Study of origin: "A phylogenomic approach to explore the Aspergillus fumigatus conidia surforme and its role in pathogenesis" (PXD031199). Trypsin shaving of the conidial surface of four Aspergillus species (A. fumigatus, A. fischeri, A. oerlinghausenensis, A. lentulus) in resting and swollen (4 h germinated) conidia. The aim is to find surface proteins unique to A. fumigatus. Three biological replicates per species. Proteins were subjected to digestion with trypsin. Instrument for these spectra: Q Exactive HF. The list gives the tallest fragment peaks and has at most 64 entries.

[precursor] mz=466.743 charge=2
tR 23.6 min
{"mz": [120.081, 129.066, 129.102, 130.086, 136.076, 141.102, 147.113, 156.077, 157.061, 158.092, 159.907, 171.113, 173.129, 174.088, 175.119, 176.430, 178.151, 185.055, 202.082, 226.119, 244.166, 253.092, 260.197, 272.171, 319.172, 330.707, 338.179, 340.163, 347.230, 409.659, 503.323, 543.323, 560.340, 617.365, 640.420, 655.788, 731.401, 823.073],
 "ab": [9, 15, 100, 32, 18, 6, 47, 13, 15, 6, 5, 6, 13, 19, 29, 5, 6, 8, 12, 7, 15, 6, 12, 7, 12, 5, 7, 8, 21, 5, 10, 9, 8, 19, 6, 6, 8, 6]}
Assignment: NSNGGGVSIK, 0.99
Modifications: none
Formula: C37H65N13O15
Theoretical neutral mass: 931.4723 Da
Cleavages seen: 7 of 9
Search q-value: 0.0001
Precursor neutral mass: 931.471 Da
Peptide ends: one end was not made by the enzyme
Residues the ladder does not order: N1-S2, G6-V7
Interpreted peaks: y1-H2O at 129.102; y1-NH3 at 130.086; y1 at 147.113; a2 at 174.088; b2-NH3 at 185.055; b2 at 202.082; y2 at 260.197; y3 at 347.230; y5 at 503.323; y6 at 560.340; y7 at 617.365; y8 at 731.401